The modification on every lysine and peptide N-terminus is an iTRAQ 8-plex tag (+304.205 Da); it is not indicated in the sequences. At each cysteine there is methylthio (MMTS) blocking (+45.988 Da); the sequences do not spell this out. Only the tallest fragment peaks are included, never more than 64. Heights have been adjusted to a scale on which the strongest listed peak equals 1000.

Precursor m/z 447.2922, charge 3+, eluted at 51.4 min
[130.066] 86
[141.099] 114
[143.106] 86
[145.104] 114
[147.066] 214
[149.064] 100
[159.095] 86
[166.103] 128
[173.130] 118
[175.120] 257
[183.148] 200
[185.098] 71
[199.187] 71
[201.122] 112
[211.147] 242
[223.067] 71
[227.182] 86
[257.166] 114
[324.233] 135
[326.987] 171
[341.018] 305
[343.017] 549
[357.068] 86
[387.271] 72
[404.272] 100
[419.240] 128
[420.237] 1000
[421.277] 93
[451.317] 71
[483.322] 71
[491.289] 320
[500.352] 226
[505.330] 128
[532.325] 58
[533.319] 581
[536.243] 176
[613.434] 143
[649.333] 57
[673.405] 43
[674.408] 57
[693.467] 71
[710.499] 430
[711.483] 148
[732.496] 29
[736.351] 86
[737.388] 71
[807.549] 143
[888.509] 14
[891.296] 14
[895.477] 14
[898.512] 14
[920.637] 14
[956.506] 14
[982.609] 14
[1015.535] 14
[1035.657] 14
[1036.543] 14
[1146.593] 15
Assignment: DLPPILLVR - 99%
Mods: only the fixed ones | Molecular formula: C56[13C]7H110N15[15N]O15 | Calculated mass: 1338.8542 Da | Explained intensity: 42% | Backbone bonds with an ion: 7 of 8 | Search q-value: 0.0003 | Protein's organism: Homo sapiens | Observed mass: 1338.855 Da | Order not fixed by the main ion series: L7-V8
Interpreted peaks: 420.24 (b1) | 533.32 (b2) | 710.50 (y6) | 175.12 (y1) | 500.35 (y4) | 613.43 (y5) | 807.55 (y7) | 505.33 (a2) | 404.27 (y7^2) | 421.28 (internal-LPPI) | 387.27 (y3) | 483.32 (y4-NH3) | 693.47 (y6-NH3) | 920.64 (y8)

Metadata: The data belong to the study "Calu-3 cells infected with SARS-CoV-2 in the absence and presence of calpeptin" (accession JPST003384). Sample: Homo sapiens. Cell lysate proteins digested and fractionated (apparently cation exchange, CEX fractions); 85 min LC gradient on a TripleTOF 5600. Conditions of this sample: strain: Calu-3; material: cells. Cleaved with trypsin. Mass spectrometer used: TripleTOF 5600.